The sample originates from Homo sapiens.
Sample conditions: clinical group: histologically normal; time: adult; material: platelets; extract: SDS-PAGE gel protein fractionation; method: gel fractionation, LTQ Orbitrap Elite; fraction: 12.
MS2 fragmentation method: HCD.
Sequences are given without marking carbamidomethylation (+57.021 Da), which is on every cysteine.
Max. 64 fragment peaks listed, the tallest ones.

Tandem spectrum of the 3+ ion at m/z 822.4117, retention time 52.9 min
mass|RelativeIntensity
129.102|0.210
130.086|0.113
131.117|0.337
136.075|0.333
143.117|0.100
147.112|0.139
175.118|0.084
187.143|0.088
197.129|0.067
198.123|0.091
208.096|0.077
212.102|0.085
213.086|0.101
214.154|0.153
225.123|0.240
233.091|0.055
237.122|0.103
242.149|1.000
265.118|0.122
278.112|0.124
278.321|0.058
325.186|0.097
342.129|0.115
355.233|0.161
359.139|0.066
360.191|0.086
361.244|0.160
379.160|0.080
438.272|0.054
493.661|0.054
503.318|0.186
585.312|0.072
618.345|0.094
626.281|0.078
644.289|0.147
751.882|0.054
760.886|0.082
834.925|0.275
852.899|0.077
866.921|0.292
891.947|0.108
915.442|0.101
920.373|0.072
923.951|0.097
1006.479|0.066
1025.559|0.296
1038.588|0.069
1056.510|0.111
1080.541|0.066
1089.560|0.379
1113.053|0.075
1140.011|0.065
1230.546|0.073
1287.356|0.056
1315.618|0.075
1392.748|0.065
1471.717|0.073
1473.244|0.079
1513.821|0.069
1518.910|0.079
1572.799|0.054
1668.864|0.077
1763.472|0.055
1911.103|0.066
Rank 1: IQLTYNPDESSKPNM(ox)IDAATLK
Conf.: strong
Elemental formula: C106H173N27O38S; Monoisotopic mass: 2464.2156 Da; Mass error: -0.9 ppm; Explained intensity: 66%; Observed mass: 2464.213 Da; Residues the ladder does not order: I1-Q2, T4-Y5, P7-D8, E9-K12, P13-I16, T20-L21
Assignments: y1-H2O at 129.102, y1-NH3 at 130.086, Y immonium at 136.075, y1 at 147.112, int. NP at 212.102, int. PD at 213.086, a2 at 214.154, b2-NH3 at 225.123, int. TY-CO at 237.122, b2 at 242.149, int. TY at 265.118, int. YN at 278.112, int. PDE at 342.129, b3 at 355.233, int. PNM(ox) at 359.139, y3 at 361.244, int. TYN at 379.160, b4-H2O at 438.272, y5 at 503.318, y6 at 618.345, int. PDESSK at 644.289, y14-H2O^2+ at 751.882, y14^2+ at 760.886, y16-CH4SO^2+ at 834.925, y16^2+ at 866.921, y17-CH4SO^2+ at 891.947, b16-H2O^2+ at 915.442, y17^2+ at 923.951, y10-CH4SO at 1025.559, y10 at 1089.560